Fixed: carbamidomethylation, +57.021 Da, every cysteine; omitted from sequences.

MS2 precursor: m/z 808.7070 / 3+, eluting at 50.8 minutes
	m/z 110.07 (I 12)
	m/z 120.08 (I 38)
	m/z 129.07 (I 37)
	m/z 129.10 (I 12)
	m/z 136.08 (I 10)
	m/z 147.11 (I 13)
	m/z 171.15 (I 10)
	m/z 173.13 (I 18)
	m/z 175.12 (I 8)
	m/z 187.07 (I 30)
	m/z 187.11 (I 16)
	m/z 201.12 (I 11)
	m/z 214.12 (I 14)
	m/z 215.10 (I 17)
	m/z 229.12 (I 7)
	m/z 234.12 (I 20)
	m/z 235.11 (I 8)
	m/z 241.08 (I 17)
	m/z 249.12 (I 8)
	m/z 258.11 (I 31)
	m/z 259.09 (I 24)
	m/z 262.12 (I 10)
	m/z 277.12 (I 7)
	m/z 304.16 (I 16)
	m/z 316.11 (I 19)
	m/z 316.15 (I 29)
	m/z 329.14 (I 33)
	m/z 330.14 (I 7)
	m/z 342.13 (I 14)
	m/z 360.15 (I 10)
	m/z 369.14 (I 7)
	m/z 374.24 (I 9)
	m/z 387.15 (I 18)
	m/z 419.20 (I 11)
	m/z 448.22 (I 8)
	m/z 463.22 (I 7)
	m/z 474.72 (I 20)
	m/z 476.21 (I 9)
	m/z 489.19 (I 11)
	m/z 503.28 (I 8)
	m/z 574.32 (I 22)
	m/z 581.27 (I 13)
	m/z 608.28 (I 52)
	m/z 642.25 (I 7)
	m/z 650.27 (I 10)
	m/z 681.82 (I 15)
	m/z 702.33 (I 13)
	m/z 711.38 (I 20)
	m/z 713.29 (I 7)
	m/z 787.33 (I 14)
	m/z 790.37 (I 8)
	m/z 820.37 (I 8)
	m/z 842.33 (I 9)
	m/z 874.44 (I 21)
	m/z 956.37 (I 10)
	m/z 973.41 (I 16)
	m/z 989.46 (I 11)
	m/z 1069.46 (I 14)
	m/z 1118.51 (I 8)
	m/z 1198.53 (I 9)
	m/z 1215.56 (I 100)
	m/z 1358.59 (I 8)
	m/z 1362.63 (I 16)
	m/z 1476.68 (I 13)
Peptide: AGEEFSIDVNFPEDYHAENLK
Estimated confidence: near certain
Mods: none
Chemical formula: C108H154N26O38
Monoisotopic mass: 2423.0917 Da
Intensity explained: 76%
Bond coverage: 13 of 20
Neutral mass: 2423.099 Da
Fragment assignments:
110.07	immonium H
120.08	immonium F
129.07	b2
129.10	y1-H2O
136.08	immonium Y
147.11	y1
173.13	int SI-CO
187.07	int GE
187.11	int DV-CO
201.12	int SI
214.12	int VN
215.10	int DV
229.12	int ID
234.12	int NF-CO
235.11	int FS
241.08	int EE-H2O
249.12	int EF-CO
258.11	b3
259.09	int EE
262.12	int NF
277.12	int EF
316.11	int GEE
316.15	int SID
329.14	int DVN
342.13	int PED
369.14	b4-H2O
374.24	y3
387.15	b4
463.22	int FSID
476.21	int DVNF
503.28	y4
608.28	y10++
642.25	int PEDYH
681.82	y11++
711.38	y6
713.29	int PEDYHA
874.44	y7
989.46	y8
1118.51	y9
1198.53	y10-NH3
1215.56	y10
1362.63	y11
1476.68	y12

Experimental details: Peptides were produced with trypsin as the protease. The fragmentation method was HCD, and the measurements were made on Q Exactive.